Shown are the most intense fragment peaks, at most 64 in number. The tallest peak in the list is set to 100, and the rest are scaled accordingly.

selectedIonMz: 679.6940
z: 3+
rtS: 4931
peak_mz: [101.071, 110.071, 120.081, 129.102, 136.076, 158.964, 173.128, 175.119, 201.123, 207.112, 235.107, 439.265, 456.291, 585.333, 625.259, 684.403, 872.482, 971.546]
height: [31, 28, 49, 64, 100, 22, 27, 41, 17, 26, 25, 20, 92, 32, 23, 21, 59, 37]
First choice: YAENFIQSIVSTVEPALR, 0.90
PTMs: none
Theoretical neutral mass: 2036.0579 Da
Precursor error: +1.1 ppm
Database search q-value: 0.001
Protein match: Phosphoglucomutase-1 (Pgm1, Q9D0F9)
Residues: 35-52
Neutral mass: 2036.060 Da
Peptide ends: one end was not made by the enzyme
Stretches of unproven order: Y1-A2, E3-F5, I6-I9, S11-T12, P15-L17
Labelled peaks:
immonium Y: 136.076
y4: 456.291
y8: 872.482
immonium F: 120.081
y1: 175.119
y9: 971.546
y5: 585.333
immonium Q: 101.071
int SI-CO: 173.128
a2: 207.112
b2: 235.107
b5: 625.259
y6: 684.403
y4-NH3: 439.265
int SI: 201.123

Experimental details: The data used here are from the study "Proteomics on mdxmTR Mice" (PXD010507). Sampled organism(s): Mus musculus. Conditions of this sample: strain: mdxmTR; material: skeletal muscle. Proteolysis: trypsin. What were the spectra measured on? Q Exactive.